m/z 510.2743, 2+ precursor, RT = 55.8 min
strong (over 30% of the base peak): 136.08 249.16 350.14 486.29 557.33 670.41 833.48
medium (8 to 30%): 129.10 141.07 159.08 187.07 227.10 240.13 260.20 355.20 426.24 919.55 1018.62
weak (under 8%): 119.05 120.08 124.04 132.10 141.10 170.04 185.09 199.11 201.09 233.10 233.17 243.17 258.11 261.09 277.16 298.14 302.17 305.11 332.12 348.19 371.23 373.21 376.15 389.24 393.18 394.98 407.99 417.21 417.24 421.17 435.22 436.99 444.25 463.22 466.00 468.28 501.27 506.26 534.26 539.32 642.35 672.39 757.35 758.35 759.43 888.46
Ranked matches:
1) GEYIAPEKI 0.99
Modified residues: none
Elemental formula: C47H74N10O15
Monoisotopic mass: 1018.5335 Da
Share of listed intensity explained: 78%
Cleavages seen: 7 of 8
Observed mass: 1018.534 Da
Stretches of unproven order: G1-E2
Identified fragments:
y1	132.10
y2	260.20
y3	389.24
y4	486.29
y5	557.33
y6	670.41
y7	833.48
y7++	417.24
b2	187.07
b3	350.14
b4	463.22
b5	534.26
y2-NH3	243.17
y3-H2O	371.23
y4-H2O	468.28
y5-H2O	539.32
b3-H2O	332.12
a2	159.08
a4	435.22
a5	506.26
precursor-H2O++	501.27
PE-CO internal	199.11
PE internal	227.10
YI-CO internal	249.16
YI internal	277.16
APE internal	298.14
YIA internal	348.19
PEK internal	355.20
APEK internal	426.24
immonium Y	136.08

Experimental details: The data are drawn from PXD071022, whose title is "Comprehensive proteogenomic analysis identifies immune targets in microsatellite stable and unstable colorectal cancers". The sample material stems from Homo sapiens. Sample details: material: primary tumor tissue (large intestine); clinical group: mucinous adenocarcinoma; extract: HLA class I peptides (W6/32 immunoprecipitation). Was there a digestion step? No, the peptides were measured without protease treatment. For these measurements the instrument was Orbitrap Ascend.